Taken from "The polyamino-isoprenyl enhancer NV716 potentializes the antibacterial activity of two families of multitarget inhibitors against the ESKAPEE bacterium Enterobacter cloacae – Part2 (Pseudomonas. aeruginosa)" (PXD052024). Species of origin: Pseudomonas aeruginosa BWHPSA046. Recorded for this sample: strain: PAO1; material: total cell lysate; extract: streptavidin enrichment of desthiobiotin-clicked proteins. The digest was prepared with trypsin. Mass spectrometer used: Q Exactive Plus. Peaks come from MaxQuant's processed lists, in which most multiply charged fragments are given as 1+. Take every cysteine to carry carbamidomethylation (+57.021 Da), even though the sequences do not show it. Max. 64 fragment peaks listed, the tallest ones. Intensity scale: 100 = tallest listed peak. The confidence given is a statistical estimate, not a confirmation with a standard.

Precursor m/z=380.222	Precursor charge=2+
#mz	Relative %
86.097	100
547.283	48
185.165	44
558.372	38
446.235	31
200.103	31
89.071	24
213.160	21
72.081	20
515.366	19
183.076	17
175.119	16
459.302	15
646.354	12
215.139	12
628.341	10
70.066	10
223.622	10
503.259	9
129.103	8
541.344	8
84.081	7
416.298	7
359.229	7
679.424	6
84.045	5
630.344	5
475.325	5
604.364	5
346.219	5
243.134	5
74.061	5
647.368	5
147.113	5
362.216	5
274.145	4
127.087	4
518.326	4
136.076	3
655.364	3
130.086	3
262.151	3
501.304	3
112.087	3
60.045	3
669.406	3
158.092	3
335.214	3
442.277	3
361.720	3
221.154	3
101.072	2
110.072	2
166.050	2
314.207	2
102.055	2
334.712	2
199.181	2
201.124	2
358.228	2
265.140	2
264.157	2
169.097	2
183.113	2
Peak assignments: 175.119 is y1+; 262.151 is y2+; 446.235 is y4+; 223.622 is y4++; 547.283 is y5+; 274.145 is y5++; 646.354 is y6+; 213.160 is b2+; 314.207 is b3+; 158.092 is y1-NH3+; 265.140 is y5-H2O++; 628.341 is y6-H2O+; 185.165 is a2+; 183.113 is int VT-H2O; 201.124 is int VT; 60.045 is imm S; 70.066 is imm P; 72.081 is imm V; 74.061 is imm T; 86.097 is imm L/I; 112.087 is imm R-NH3
Sequences that fit: {"IVTPSSR": 0.85}
Mods: none; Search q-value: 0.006; Measured neutral mass: 758.429 Da